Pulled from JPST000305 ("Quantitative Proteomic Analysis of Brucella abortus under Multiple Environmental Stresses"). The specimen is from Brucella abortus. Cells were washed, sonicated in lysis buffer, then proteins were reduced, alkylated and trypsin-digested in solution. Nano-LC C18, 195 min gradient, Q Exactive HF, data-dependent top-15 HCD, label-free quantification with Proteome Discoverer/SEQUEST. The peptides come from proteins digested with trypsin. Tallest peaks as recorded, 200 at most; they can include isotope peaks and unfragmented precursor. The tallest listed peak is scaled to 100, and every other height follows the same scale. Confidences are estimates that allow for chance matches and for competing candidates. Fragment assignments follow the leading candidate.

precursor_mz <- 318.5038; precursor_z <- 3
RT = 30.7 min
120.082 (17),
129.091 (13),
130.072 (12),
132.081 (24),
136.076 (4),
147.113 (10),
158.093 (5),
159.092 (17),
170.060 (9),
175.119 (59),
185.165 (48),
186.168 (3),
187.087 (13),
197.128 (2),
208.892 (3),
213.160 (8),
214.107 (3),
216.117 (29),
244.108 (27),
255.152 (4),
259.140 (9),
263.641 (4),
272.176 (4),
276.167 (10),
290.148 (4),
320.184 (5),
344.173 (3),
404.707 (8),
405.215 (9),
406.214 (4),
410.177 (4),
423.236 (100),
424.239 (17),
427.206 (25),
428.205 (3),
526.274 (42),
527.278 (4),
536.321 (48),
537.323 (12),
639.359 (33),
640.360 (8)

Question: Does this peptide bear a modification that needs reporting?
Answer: No modifications to list.

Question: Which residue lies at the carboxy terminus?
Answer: Arginine, i.e. R.

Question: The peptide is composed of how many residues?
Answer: It contains 8 residues.

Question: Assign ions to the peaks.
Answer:
175.119 y1 +R
290.148 y2 +D
427.206 y3 +H
214.107 y3(2+)
526.274 y4 +V
263.641 y4(2+)
639.359 y5 +L
320.184 y5(2+)
158.093 y1-NH3
410.177 y3-NH3
404.707 y6-NH3(2+)
159.092 immonium W
428.205 y3 isotope
527.278 y4 isotope
640.360 y5 isotope

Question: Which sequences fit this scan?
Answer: AGWLVHDR
Assignment confidence: firm

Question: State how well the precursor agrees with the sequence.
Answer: Calc. m/z 318.5032, error +1.7 ppm.